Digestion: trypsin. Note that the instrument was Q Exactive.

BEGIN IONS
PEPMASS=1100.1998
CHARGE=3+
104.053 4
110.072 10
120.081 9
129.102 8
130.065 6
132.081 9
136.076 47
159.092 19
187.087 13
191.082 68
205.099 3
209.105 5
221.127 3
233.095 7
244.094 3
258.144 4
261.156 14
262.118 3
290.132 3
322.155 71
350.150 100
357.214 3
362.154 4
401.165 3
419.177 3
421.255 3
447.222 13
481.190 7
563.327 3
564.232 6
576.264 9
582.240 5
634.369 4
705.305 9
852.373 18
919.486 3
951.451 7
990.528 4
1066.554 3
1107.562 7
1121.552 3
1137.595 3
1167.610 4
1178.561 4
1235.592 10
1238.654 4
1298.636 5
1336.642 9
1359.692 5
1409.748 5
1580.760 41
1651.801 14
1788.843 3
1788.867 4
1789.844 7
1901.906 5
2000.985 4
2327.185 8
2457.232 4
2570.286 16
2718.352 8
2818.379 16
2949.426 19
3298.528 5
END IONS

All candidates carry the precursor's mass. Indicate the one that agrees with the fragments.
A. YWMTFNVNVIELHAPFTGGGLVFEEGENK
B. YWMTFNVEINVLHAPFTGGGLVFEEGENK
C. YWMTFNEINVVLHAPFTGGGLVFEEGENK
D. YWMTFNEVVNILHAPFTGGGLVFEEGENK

C, sequence YWMTFNEINVVLHAPFTGGGLVFEEGENK.

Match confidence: high
Labelled peaks: 350.150 b2, 322.155 a2, 136.076 Imm-Y, 1580.760 y15, 159.092 Imm-W, 2949.426 y27, 852.373 y7, 2818.379 y26, 2570.286 y24, 261.156 y2, 1651.801 y16, 187.087 y3-NH3^2, 447.222 y4, 1235.592 y12, 110.072 Imm-H, 576.264 y5, 1336.642 y13, 120.081 Imm-F, 705.305 y6, 129.102 y1-H2O, 2327.185 y22, 233.095 int MT, 951.451 y8, 1107.562 y21^2, 481.190 b3, 564.232 b4-H2O, 582.240 b4, 1901.906 y18, 209.105 int HA, 104.053 Imm-M, 1788.867 y17, 1178.561 y11, 2000.985 y19, 419.177 int WMT, 244.094 int NE, 1121.552 y10, 401.165 int WMT-H2O, 262.118 int FN, 421.255 int VLHA, 205.099 int MT-CO